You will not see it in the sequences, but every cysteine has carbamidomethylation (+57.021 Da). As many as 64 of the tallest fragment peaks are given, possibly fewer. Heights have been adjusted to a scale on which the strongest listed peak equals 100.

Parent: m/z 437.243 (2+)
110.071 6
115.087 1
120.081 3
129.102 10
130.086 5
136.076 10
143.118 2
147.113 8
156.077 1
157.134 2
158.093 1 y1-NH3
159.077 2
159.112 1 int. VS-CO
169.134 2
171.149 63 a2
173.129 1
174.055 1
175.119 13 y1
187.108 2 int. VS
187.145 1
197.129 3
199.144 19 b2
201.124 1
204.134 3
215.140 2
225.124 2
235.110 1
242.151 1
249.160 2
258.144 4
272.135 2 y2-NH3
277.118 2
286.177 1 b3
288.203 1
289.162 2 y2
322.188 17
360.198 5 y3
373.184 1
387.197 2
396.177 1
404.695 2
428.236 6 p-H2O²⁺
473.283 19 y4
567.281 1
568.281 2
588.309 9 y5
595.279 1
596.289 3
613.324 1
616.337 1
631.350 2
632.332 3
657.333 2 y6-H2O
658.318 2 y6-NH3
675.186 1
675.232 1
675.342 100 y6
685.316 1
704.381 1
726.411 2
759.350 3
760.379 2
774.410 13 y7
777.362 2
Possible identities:
1. VVSDLANR, very strong, 99%
PTMs: none; Monoisotopic mass: 872.4716 Da; Matched intensity: 67%; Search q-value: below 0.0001; Neutral mass: 872.471 Da

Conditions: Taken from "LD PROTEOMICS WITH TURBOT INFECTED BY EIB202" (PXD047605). The sample is from Scophthalmus maximus. Recorded for this sample: material: liver lipid droplets; time: 48 hours post-injection; treatment: PBS injection (control). The digesting enzyme was trypsin. Fragmentation was carried out by HCD, with Q Exactive HF as the instrument.